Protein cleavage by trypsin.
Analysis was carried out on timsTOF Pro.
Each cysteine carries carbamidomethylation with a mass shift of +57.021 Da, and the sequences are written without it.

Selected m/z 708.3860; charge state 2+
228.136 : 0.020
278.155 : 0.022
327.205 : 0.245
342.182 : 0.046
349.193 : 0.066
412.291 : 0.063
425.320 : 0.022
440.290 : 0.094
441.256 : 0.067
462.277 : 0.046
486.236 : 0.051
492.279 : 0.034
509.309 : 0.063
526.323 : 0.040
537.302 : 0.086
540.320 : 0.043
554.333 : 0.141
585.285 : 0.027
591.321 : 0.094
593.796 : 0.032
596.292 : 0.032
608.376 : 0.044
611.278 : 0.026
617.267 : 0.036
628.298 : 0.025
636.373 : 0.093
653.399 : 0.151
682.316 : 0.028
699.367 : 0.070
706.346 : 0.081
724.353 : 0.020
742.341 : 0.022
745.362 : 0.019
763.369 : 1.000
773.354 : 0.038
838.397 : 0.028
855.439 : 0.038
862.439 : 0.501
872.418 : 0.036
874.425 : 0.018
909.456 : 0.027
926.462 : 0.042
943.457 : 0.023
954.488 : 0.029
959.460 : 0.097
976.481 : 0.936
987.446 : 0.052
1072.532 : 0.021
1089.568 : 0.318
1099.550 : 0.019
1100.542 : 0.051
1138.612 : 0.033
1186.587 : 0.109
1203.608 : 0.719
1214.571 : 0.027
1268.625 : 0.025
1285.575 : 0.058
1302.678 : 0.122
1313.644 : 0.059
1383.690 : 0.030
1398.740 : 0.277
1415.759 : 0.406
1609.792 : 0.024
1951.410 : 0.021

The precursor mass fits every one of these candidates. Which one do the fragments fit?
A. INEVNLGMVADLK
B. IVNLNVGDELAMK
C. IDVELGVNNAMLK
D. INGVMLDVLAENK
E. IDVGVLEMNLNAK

B, which is IVNLNVGDELAMK. Counting the matched b and y ions gives 2 for A, 17 for B, 3 for C, 2 for D and 1 for E.

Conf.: 99%
Identified fragments: 278.155 is y2, 349.193 is y3, 462.277 is y4, 591.321 is y5, 706.346 is y6, 763.369 is y7, 862.439 is y8, 976.481 is y9, 1089.568 is y10, 1203.608 is y11, 1302.678 is y12, 327.205 is b3, 440.290 is b4, 554.333 is b5, 653.399 is b6, 954.488 is b9, 1138.612 is b11, 745.362 is y7-18, 959.460 is y9-17, 1072.532 is y10-17, 1186.587 is y11-17, 593.796 is y11-17(2+), 537.302 is b5-17, 636.373 is b6-17, 412.291 is a4, 1415.759 is prec, 228.136 is int NL, 342.182 is int NLN